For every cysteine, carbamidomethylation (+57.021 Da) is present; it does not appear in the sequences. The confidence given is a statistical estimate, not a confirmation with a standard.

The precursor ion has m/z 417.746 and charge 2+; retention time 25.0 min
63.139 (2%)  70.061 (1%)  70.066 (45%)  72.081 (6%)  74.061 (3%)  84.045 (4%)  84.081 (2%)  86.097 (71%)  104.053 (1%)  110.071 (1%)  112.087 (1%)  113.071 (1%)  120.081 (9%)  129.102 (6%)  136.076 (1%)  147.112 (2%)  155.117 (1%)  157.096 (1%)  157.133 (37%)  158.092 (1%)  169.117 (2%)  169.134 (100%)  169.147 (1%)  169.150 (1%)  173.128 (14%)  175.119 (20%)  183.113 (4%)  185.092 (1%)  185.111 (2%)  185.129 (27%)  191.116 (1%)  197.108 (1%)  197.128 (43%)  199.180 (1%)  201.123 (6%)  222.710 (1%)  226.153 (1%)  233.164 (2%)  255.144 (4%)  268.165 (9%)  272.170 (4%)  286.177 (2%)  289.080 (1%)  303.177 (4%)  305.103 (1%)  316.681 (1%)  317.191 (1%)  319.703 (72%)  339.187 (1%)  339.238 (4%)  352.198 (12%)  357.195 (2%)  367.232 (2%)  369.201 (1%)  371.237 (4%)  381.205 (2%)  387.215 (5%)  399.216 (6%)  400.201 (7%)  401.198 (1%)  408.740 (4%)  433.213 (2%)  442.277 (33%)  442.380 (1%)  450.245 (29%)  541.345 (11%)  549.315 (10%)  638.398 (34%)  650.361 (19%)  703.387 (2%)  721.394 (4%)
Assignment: LATVFQR 99%
Formula: C38H63N11O10
Share of listed intensity explained: 39%
Organism: Psylliodes chrysocephalus
Precursor neutral mass: 833.477 Da
Residues whose order the peaks leave open: none
Identified fragments:
imm(V)	72.08
imm(T)	74.06
imm(Q-NH3)	84.05
imm(L/I)	86.10
imm(R-NH3)	112.09
imm(F)	120.08
a2	157.13
y1-NH3	158.09
y1	175.12
b2	185.13
b3-H2O	268.17
b3	286.18
y2	303.18
y5-H2O(2+)	316.68
y6-H2O(2+)	352.20
b4-H2O	367.23
parent-H2O(2+)	408.74
y3-NH3	433.21
y3	450.25
y4	549.32
y5	650.36
y6-H2O	703.39
y6	721.39

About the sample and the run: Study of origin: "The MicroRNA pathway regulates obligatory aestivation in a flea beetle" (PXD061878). Organism: Psylliodes chrysocephalus. Sample conditions: material: whole body, adult females (pool of 4). The digesting enzyme was trypsin. These are HCD spectra acquired on Q Exactive.